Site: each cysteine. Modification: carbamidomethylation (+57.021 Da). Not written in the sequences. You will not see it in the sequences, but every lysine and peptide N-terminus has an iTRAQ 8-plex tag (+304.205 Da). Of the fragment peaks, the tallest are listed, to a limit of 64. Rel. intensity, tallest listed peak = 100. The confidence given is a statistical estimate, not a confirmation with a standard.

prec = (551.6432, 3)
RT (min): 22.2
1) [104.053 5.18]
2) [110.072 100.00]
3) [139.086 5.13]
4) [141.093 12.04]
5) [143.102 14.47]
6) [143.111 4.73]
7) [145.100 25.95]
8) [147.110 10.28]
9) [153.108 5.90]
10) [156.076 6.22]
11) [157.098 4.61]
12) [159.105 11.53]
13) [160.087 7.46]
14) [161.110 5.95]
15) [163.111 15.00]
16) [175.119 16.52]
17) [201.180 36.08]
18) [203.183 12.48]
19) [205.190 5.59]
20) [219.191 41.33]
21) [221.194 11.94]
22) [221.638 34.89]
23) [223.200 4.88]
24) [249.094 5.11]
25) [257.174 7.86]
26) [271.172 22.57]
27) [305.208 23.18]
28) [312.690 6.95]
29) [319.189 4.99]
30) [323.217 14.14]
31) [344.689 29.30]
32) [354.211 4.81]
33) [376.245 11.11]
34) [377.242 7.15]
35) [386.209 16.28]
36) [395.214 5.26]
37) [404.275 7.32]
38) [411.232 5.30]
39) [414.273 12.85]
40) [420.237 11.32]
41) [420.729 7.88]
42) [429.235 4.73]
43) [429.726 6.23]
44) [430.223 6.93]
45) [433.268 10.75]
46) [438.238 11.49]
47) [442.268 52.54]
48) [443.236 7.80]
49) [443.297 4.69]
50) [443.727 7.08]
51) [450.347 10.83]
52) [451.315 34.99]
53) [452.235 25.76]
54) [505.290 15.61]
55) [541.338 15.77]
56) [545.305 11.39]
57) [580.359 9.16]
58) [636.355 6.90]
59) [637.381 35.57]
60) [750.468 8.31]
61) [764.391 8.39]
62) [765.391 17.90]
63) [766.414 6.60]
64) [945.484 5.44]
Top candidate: HVM(ox)TNLGEK
ID confidence: 99%
Chemical formula: C57[13C]14H121N19[15N]2O21S
Calculated mass: 1651.9177 Da
Error: -6.0 ppm
Bonds covered: 8 of 8
Ions assigned:
y_1 451.315
y_2 580.359
y_3 637.381
y_3++ 319.189
y_4 750.468
b_1 442.268
b_1++ 221.638
b_2 541.338
b_2++ 271.172
b_3++ 344.689
b_4++ 395.214
b_5++ 452.235
b_4-H2O++ 386.209
b_5-H2O++ 443.236
b_5-NH3++ 443.727
a_1 414.273
imm M 104.053
imm H 110.072

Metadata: The origin of the sample is Penaeus vannamei. Digestion enzyme: trypsin. MS instrument: Q Exactive HF.